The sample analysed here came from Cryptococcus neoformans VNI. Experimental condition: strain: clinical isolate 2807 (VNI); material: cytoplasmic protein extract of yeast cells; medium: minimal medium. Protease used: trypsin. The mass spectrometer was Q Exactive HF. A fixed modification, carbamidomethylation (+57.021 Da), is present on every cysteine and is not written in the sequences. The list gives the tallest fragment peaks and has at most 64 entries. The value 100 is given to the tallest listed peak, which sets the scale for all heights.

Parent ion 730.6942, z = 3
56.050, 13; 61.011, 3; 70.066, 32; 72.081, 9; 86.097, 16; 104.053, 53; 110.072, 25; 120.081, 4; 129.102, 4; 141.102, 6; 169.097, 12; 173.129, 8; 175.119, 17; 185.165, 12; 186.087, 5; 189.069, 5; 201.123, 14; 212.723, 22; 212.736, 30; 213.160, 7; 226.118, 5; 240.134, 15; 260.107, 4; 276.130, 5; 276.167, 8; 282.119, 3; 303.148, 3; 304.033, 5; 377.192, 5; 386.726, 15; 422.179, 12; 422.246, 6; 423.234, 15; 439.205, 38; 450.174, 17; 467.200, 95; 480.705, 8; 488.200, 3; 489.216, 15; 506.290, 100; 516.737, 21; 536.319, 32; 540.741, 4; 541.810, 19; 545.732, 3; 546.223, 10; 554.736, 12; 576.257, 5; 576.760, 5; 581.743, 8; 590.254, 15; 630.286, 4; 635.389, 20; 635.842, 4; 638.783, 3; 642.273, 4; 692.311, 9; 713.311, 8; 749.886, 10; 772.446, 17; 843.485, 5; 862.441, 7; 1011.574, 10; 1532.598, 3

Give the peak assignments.
70.066: P immonium
72.081: V immonium
86.097: L/I immonium
104.053: M immonium
110.072: H immonium
120.081: F immonium
141.102: int AP-CO
169.097: int AP
175.119: y1
185.165: int VL-CO
186.087: b2
189.069: int MG
213.160: int VL
226.118: int PGA
240.134: int APA
260.107: int GMA
276.167: y2
282.119: int SGH
377.192: int PAAH
386.726: y6²⁺
422.246: y7²⁺
423.234: y3
439.205: a5
450.174: b5-NH3
467.200: b5
480.705: b11-NH3²⁺
488.200: int PMGMA
489.216: b11²⁺
506.290: y9²⁺
536.319: y4
541.810: y10²⁺
545.732: b12-H2O²⁺
546.223: b12-NH3²⁺
554.736: b12²⁺
581.743: b13-NH3²⁺
590.254: b13²⁺
635.389: y5
635.842: y12²⁺
638.783: b14²⁺
692.311: b8
749.886: y14²⁺
772.446: y6
843.485: y7
862.441: y17²⁺
1011.574: y9

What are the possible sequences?
ANSGHPGAPMGMAPAAHVLFTR, probability 99%

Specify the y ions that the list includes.
y1, y2, y3, y4, y5, y6, y7, y9, y10, y12, y14 and y17.

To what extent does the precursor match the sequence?
Error in ppm: -0.7 (calculated m/z 730.6947).